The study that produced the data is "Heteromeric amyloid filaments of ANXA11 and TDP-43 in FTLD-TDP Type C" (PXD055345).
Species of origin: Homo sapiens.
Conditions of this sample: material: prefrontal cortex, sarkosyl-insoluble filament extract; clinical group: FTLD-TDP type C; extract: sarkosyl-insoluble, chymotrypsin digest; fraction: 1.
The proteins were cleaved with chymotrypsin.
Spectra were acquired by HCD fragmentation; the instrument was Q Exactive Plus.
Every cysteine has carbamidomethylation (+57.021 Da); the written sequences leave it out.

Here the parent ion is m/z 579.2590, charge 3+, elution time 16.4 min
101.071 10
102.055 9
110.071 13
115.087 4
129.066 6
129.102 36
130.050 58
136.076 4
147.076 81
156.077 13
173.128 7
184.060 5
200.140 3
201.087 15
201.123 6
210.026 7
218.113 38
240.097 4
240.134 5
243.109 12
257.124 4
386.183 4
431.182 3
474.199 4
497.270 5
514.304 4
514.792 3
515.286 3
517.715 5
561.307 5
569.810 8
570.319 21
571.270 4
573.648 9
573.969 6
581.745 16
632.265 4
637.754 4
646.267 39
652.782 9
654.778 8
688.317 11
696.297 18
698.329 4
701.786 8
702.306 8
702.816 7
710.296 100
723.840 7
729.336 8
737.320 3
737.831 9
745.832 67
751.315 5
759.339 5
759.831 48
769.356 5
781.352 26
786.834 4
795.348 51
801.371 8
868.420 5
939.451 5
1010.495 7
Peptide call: DNRCRNMSQEQVAQ, probability 0.99
Chemical formula: C65H110N26O26S2 | Calculated monoisotopic mass: 1734.7526 Da | Matched intensity: 55% | Backbone bonds with an ion: 8 of 13 | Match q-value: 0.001 | Protein: Nondiscriminating glutamyl-tRNA synthetase EARS2, mitochondrial (EARS2, Q5JPH6) | Position in protein: 164-177 | Protein's organism: Homo sapiens | Residues the ladder does not order: D1-R5, N6-M7
Peak annotations: b11^2 710.296, y1 147.076, y1-17 130.050, b13^2 795.348, b12^2 759.831, b10^2 646.267, y2 218.113, b9^2 581.745, y2-17 201.087, immonium Q 101.071, immonium E 102.055, b5 702.306, b11-17^2 701.786, y1-18 129.066, b12-17^2 751.315, b8^2 517.715, b13-17^2 786.834, b10-17^2 637.754, b7^2 474.199, internal NRC 431.182